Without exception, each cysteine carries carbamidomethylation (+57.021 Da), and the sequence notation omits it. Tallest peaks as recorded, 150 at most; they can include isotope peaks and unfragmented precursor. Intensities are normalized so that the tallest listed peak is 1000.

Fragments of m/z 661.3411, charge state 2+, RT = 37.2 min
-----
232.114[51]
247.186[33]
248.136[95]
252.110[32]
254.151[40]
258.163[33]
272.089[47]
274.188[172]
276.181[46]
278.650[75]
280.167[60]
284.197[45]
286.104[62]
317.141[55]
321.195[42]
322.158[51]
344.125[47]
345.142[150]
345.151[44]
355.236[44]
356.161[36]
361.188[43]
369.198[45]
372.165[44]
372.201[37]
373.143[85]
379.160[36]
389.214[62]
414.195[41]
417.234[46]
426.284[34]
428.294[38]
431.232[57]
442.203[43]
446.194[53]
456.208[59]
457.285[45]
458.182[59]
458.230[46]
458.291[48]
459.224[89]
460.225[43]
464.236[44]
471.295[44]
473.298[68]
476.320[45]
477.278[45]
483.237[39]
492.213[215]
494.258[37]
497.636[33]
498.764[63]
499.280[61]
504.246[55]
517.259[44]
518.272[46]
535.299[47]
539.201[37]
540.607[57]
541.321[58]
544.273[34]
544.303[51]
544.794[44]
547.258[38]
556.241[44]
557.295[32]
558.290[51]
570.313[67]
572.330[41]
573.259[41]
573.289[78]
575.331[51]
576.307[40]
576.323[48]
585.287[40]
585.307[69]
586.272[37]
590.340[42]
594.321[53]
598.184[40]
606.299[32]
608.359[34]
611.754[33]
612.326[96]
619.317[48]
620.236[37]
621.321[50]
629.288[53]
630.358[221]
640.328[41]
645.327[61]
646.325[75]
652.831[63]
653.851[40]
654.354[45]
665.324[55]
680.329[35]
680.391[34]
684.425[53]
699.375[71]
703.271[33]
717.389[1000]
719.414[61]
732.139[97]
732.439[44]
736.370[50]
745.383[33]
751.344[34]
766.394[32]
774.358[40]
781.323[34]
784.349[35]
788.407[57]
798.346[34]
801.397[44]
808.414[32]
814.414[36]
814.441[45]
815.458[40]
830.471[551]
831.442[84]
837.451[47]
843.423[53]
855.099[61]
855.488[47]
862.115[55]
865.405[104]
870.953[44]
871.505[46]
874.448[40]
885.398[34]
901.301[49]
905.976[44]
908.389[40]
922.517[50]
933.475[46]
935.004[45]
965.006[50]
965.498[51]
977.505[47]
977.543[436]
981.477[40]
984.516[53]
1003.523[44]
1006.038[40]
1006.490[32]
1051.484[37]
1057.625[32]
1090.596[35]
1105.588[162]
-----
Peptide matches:
* TDQFLSLQDVR: 99%
Modified residues: none
Elemental formula: C57H92N16O20
Mass error: +0.2 ppm
Cleavages seen: 7 of 10
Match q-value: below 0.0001
Protein's organism: Caulobacter vibrioides
Measured neutral mass: 1320.668 Da
Residues the ladder does not order: T1-D2, L7-Q8, V10-R11
What each peak is: y2+ 274.188; a3+ 317.141; b3+ 345.142; y3+ 389.214; b4+ 492.213; DQFL internal 504.246; y9-H2O++ 544.303; y9-NH3++ 544.794; y5+ 630.358; precursor-NH3++ 652.831; y6-H2O+ 699.375; y6+ 717.389; y7+ 830.471; b8+ 933.475; y8+ 977.543; y9+ 1105.588

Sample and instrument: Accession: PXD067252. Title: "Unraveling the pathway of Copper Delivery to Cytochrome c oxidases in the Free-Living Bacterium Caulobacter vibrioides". This one is from Caulobacter vibrioides NA1000. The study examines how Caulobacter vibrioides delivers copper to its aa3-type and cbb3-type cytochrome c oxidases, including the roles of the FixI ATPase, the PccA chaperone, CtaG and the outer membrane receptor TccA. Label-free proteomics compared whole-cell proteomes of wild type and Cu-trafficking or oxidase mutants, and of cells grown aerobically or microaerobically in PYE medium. The sample: strain: NA1000; material: whole cells. Peptides were produced with trypsin as the protease. Instrument of acquisition: timsTOF Pro.